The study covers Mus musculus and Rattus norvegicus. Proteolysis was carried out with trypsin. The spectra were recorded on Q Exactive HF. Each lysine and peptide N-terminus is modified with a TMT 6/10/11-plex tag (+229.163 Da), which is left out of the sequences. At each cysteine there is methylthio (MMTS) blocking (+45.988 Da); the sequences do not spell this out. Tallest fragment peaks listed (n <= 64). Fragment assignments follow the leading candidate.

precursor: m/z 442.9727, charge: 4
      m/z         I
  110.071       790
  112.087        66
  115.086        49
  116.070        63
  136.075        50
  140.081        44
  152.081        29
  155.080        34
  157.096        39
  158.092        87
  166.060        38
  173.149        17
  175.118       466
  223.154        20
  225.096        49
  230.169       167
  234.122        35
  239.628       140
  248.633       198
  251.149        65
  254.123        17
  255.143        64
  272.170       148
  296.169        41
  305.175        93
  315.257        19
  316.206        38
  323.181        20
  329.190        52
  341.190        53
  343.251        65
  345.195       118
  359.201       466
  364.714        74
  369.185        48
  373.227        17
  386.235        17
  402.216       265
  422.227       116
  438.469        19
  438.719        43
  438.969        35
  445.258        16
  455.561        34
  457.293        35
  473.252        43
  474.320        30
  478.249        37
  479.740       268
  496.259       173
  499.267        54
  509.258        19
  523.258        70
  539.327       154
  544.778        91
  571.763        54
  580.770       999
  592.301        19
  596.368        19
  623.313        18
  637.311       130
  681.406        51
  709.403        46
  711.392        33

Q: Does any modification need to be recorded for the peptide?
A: Modifications to report: none.

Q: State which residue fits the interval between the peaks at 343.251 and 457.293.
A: The residue matching the gap of 114.042 is asparagine (N), residue mass 114.043.

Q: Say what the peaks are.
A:
ion	m/z
y1	175.118
y2	272.170
y3	359.201
y4	496.259
y4++	248.633
y5++	305.175
b1	343.251
b2	457.293
b4++	364.714
b5++	422.227
b6++	479.740
b7++	523.258
b8++	580.770
b9++	637.311
y1-NH3	158.092
y2-NH3	255.143
y3-H2O	341.190
y4-H2O	478.249
y4-H2O++	239.628
y5-H2O++	296.169
b3-NH3	596.368
b4-NH3	711.392
b8-H2O++	571.763
a1	315.257
p-H2O++++	438.469
p-NH3++++	438.719
internal LH-CO	223.154
internal HS	225.096
internal LH	251.149
immonium H	110.071
immonium R-NH3	112.087
whole tag	230.169
p-NH3++++ isotope	438.969

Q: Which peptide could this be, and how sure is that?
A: LNRDDDSDLHSPR [0.99]

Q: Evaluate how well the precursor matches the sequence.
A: The calculated m/z is 442.9748, so the error is -4.8 ppm.

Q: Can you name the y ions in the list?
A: y1, y2, y3, y4 and y5.

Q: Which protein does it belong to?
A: Sorbin and SH3 domain-containing protein 1 (Fragments) (Sorbs1, P84109, Rattus norvegicus), residues 1 to 13 (other genes whose proteins hold it: 1).